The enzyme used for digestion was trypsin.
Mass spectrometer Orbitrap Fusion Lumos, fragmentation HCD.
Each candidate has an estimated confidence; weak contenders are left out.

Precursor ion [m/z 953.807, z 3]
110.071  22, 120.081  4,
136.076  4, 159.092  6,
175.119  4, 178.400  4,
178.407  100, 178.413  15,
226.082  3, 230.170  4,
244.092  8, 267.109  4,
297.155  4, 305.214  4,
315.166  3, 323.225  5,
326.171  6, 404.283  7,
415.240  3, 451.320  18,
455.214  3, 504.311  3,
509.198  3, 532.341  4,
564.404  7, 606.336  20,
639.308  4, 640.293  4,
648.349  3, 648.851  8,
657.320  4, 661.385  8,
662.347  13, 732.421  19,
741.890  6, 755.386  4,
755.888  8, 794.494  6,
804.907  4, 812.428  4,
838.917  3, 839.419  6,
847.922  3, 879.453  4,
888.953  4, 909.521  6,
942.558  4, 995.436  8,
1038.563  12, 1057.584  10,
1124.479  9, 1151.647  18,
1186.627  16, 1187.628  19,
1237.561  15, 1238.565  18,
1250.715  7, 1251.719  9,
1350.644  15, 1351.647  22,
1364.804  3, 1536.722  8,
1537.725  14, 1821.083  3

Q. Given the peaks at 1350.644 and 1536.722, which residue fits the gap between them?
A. The peaks are 186.078 apart, matching tryptophan (W) with residue mass 186.079.

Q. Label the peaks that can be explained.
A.
* 175.119 = y1
* 606.336 = y5
* 995.436 = y8
* 1124.479 = y9
* 1237.561 = y10
* 1350.644 = y11
* 1536.722 = y12
* 404.283 = b1
* 532.341 = b2
* 661.385 = b3
* 732.421 = b4
* 942.558 = b6
* 1057.584 = b7
* 1186.627 = b8
* 662.347 = b9^2+
* 755.386 = b10^2+
* 326.171 = int(PID)
* 455.214 = int(PIDE)
* 110.071 = Imm-H
* 120.081 = Imm-F
* 159.092 = Imm-W
* 305.214 = cleaved tag
* 755.888 = b10^2+ M+1
* 1187.628 = b8 M+1
* 1238.565 = y10 M+1
* 1351.647 = y11 M+1
* 1537.725 = y12 M+1

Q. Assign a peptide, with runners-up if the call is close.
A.
1. (+304.21)-VQEAPIDEHWIIEC(+57.02)NDGVFQR, probability 99%

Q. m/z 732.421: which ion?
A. The m/z 732.421 peak is b4, meaning the first 4 residues (VQEA), charge 1+.

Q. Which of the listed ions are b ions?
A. b1, b2, b3, b4, b6, b7, b8, b9 and b10.

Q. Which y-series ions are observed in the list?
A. y1, y5, y8, y9, y10, y11 and y12.